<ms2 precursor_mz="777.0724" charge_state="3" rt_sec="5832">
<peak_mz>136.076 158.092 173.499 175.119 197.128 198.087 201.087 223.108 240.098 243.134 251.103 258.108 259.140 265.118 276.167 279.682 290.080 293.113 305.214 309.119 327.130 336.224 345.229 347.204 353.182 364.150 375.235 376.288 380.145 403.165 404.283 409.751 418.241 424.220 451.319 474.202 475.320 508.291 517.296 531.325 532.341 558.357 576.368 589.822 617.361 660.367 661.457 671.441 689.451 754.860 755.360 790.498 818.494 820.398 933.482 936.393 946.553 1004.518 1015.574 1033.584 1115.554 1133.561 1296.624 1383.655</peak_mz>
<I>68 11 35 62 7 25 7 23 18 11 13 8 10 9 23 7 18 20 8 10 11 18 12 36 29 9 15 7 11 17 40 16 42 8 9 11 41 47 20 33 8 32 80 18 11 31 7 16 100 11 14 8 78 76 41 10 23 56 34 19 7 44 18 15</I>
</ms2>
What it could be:
1. [TMTpro]-VATLEQSYEALC[Carbamidomethyl]ELAATR (very high)
PTMs: a TMTpro tag on the N-terminus and carbamidomethylation on C12; Monoisotopic mass: 2328.1956 Da; Intensity explained: 78%; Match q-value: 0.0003; Protein match: Spectrin beta chain, non-erythrocytic 2 (Sptbn2, Q9QWN8); Position in protein: 616-633; Protein's organism: Rattus norvegicus; Neutral mass: 2328.195 Da; Stretches of unproven order: none
Assignments:
689.451,b4
576.368,b3
818.494,b5
820.398,y7
136.076,Imm-Y
175.119,y1
1004.518,y9
1133.561,y10
418.241,y4
475.320,b2
933.482,y8
404.283,b1
347.204,y3
1015.574,b7-18
531.325,y5
558.357,b3-18
660.367,y6
946.553,b6
223.108,internal SY-28
276.167,y2
293.113,internal YE
1033.584,b7
290.080,internal C[Carbamidomethyl]E
240.098,internal EQ-18
1296.624,y11
403.165,internal LC[Carbamidomethyl]E
671.441,b4-18
1383.655,y12
251.103,internal SY
243.134,internal LE
158.092,y1-17
380.145,internal SYE
474.202,internal EALC[Carbamidomethyl]
259.140,y2-17
364.150,internal YEA
265.118,internal YE-28
258.108,internal EQ
790.498,a5
305.214,whole tag
1115.554,y10-18
376.288,a1
201.087,internal EA
661.457,a4

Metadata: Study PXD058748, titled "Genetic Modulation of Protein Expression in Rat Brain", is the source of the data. Species of origin: Rattus norvegicus. The protease used was trypsin. MS2 spectra: HCD, acquired on Orbitrap Fusion.